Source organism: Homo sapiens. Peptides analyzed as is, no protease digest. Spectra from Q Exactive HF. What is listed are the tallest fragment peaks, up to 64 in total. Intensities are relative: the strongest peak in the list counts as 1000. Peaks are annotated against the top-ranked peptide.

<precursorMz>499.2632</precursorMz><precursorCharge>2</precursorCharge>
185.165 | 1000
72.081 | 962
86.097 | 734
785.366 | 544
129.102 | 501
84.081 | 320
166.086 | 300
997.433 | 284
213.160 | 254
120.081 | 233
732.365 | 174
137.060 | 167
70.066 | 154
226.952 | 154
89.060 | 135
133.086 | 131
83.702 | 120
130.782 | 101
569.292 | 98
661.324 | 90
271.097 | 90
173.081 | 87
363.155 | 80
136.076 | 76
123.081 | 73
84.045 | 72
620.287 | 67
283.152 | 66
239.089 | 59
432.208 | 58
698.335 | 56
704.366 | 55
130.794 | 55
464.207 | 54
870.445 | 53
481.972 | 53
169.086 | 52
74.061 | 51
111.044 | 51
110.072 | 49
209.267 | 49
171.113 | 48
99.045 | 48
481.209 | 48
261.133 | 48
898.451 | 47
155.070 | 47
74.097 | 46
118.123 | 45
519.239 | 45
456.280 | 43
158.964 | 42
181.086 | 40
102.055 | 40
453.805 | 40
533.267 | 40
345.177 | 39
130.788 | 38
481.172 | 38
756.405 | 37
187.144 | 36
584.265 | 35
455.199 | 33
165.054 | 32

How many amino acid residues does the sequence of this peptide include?
The peptide has 9 residues.

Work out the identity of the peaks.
{"166.09": "y1", "569.29": "y5", "698.34": "y6", "785.37": "y7", "898.45": "y8", "213.16": "b2", "185.17": "a2", "345.18": "SEK internal", "432.21": "SEKS internal", "72.08": "immonium V", "74.06": "immonium T", "84.05": "immonium E-H2O", "84.08": "immonium K-NH3", "86.10": "immonium L/I", "102.06": "immonium E", "120.08": "immonium F"}

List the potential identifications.
VLSEKSSTF (confidence 99%)